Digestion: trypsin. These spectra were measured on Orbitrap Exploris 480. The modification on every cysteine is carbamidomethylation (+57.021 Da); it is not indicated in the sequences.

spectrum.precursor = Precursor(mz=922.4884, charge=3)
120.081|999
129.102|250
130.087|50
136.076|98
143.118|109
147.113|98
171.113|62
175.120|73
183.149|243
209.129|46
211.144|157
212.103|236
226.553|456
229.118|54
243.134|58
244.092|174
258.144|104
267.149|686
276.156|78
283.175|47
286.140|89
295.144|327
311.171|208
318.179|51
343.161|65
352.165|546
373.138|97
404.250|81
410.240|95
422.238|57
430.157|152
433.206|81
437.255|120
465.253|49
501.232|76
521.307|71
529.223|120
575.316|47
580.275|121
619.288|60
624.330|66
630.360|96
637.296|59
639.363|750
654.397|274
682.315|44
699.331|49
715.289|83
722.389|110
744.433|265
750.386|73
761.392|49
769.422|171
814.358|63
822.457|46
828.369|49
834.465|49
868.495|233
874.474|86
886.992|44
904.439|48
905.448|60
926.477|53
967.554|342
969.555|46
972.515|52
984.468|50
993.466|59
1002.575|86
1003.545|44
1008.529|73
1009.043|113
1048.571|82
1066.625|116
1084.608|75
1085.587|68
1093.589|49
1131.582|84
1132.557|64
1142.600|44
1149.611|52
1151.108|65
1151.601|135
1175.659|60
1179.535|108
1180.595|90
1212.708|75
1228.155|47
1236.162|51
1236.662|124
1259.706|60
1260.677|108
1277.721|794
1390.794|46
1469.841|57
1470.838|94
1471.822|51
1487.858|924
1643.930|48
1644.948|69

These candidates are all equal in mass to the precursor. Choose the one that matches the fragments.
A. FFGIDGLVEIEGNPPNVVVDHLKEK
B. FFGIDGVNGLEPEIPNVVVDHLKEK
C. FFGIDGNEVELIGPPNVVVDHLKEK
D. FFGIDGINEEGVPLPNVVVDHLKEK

D, i.e. FFGIDGINEEGVPLPNVVVDHLKEK. Matched b and y ions stand at 20 for A, 19 for B, 18 for C and 27 for D.

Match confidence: 99%
Ions assigned:
120.081  imm F
1487.858  y13
1277.721  y11
639.363  y11^2
267.149  a2
352.165  b3
967.554  y8
295.144  b2
654.397  y5
744.433  y13^2
129.102  y1-H2O
183.149  int. PL-CO
212.103  int. PN
868.495  y7
311.171  int. PNV
244.092  int. NE
769.422  y6
211.144  int. PL
430.157  int. NEEG
1151.601  y21^2+i
1236.662  b23-H2O^2
580.275  b5
437.255  a4
1066.625  y9
722.389  a7
143.118  int. GI-CO
1260.677  y11-NH3
1179.535  b11
258.144  y2-H2O
147.113  y1
373.138  int. NEE
630.360  y11-H2O^2
410.240  int. PNVV
1470.838  y13-NH3
286.140  int. GID
433.206  int. FGID
404.250  y3
276.156  y2
750.386  b7
1008.529  y18^2
521.307  int. PLPNV
343.161  int. GIDG
1151.108  y21^2
171.113  int. GI
1259.706  y11-H2O
619.288  b6-H2O
993.466  b9
637.296  b6
1469.841  y13-H2O
422.238  int. PLPN
229.118  int. ID
318.179  int. FGI
1236.162  y23^2
130.087  y1-NH3
1093.589  y20^2
465.253  b4
1643.930  y15
1390.794  y12
1142.600  y21-NH3^2
886.992  y16^2